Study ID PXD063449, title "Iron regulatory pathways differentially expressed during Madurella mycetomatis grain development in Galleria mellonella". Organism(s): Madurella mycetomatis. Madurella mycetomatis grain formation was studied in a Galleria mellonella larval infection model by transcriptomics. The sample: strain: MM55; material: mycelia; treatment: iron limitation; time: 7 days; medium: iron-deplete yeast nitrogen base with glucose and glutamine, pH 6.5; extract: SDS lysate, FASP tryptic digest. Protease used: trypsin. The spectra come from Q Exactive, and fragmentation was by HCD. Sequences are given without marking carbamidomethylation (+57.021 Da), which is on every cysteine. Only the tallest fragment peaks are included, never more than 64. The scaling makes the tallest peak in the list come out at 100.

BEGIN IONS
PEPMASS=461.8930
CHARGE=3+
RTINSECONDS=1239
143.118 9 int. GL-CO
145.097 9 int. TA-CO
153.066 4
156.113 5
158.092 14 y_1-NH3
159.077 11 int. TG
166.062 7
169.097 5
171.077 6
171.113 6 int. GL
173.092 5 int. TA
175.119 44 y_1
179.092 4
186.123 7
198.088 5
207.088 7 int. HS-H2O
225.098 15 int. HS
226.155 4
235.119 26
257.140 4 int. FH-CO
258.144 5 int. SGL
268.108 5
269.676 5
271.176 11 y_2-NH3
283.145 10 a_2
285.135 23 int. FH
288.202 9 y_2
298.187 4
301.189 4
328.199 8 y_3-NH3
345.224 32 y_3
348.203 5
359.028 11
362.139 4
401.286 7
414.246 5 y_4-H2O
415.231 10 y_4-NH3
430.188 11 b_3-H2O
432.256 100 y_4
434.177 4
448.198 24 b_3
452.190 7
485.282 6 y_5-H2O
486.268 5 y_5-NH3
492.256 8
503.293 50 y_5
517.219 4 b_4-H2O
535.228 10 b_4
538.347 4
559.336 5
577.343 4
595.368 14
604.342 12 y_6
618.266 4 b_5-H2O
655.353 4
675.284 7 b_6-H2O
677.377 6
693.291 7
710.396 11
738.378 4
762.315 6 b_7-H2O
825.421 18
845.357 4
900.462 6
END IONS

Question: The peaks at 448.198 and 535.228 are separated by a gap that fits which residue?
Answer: The interval measures 87.030 and matches serine (S), residue mass 87.032.

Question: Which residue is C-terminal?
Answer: Arginine, R.

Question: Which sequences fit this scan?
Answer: YFHSTGSTASGLR
ID confidence: 99%
Also possible: none found